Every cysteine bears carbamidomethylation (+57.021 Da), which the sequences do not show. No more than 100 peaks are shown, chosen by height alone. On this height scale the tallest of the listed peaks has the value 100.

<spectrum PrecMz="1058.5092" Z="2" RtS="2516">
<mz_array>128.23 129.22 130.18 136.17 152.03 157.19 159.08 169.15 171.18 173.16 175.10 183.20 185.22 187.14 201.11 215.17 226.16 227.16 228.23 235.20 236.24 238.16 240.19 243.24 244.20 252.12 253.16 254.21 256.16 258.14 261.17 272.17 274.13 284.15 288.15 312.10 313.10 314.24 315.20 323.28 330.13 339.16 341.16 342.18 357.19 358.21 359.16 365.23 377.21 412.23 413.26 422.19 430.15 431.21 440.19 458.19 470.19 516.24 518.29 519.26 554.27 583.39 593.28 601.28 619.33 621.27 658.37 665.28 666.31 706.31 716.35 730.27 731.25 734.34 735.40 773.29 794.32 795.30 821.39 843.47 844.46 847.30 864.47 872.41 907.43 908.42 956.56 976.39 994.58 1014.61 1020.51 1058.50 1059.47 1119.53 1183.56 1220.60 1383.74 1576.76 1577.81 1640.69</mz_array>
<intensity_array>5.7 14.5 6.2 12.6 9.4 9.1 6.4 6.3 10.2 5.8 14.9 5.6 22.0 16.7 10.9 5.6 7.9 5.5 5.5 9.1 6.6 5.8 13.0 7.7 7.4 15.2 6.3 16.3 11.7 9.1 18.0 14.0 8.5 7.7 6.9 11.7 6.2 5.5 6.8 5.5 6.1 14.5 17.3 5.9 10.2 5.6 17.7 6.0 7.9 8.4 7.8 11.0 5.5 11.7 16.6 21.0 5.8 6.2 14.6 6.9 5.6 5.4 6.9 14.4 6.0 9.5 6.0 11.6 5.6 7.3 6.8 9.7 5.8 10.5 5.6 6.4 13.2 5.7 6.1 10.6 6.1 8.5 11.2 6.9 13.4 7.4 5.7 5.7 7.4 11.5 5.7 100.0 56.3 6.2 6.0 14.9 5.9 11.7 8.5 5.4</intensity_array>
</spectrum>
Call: VSSTTPSSGEYLLEM[+15.9949]SGINK, 0.99
Mods: oxidation on M15 | Formula: C89H146N22O35S | Error: -0.2 ppm | Bonds covered: 11 of 19 | Source protein: Galactose/methyl galactoside import ATP-binding protein MglA (mglA, Q8X5D9) | Protein positions: 2-21 | Neutral mass: 2115.004 Da | Residues whose order the peaks leave open: V1-S2, P6-E10, G17-I18, N19-K20
Peaks accounted for:
| m/z | ion |
|---|---|
| 261.17 | y2 |
| 431.21 | y4 |
| 518.29 | y5 |
| 665.28 | y6 |
| 794.32 | y7 |
| 907.43 | y8 |
| 1020.51 | y9 |
| 1183.56 | y10 |
| 1640.69 | y15 |
| 821.39 | y15 2+ |
| 187.14 | b2 |
| 274.13 | b3 |
| 583.39 | y10-H2O 2+ |
| 956.56 | y18-H2O 2+ |
| 169.15 | b2-H2O |
| 256.16 | b3-H2O |
| 357.19 | b4-H2O |
| 458.19 | b5-H2O |
| 159.08 | a2 |
| 136.17 | Y immonium |
| 666.31 | y6 M+1 |
| 795.30 | y7 M+1 |
| 908.42 | y8 M+1 |

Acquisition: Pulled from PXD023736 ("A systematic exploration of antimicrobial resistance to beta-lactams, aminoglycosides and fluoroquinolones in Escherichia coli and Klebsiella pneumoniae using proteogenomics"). The sample originates from Escherichia coli. Sample conditions: material: cell pellet; medium: Mueller-Hinton II broth; time: overnight culture. Proteins were proteolysed with trypsin. Acquisition: HCD on Orbitrap Fusion Lumos. Fragment m/z values are accurate only to about 0.5.